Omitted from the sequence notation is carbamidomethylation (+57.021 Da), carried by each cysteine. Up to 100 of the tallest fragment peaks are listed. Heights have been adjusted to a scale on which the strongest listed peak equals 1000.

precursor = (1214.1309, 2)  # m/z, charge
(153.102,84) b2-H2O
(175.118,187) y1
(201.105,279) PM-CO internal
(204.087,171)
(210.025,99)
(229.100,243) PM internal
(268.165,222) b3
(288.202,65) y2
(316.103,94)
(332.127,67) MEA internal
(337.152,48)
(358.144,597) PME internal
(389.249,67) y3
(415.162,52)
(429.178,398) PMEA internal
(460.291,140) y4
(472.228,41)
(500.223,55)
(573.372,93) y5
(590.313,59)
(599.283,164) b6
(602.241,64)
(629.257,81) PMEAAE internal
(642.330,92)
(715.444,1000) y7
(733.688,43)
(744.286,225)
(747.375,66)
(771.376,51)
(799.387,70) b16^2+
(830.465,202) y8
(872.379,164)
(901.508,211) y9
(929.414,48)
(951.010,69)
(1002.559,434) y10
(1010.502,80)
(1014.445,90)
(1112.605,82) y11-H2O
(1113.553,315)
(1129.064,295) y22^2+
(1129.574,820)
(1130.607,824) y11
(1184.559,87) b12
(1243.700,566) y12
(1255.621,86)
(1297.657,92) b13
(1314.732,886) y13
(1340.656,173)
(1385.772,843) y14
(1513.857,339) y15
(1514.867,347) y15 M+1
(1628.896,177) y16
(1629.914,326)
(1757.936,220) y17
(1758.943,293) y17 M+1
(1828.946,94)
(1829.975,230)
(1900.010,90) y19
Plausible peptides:
1. GLPMEAAEDKAAIQTADAALATLR - 99%
PTMs: none
Chemical formula: C103H175N29O36S
Calculated mass: 2426.2475 Da
Bonds covered: 20 of 23
Source protein: Apolipoprotein B-100 (LOC106571178, A0A1S3M854)
Residues: 297-320
Protein's organism: Salmo salar
Precursor neutral mass: 2426.247 Da
Residues whose order the peaks leave open: G1-L2, M4-E5

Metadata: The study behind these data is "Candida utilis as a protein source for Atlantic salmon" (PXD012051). The origin of the sample is Salmo salar. Sample conditions: material: blood plasma. Digestion: trypsin. The mass spectrometer was Q Exactive.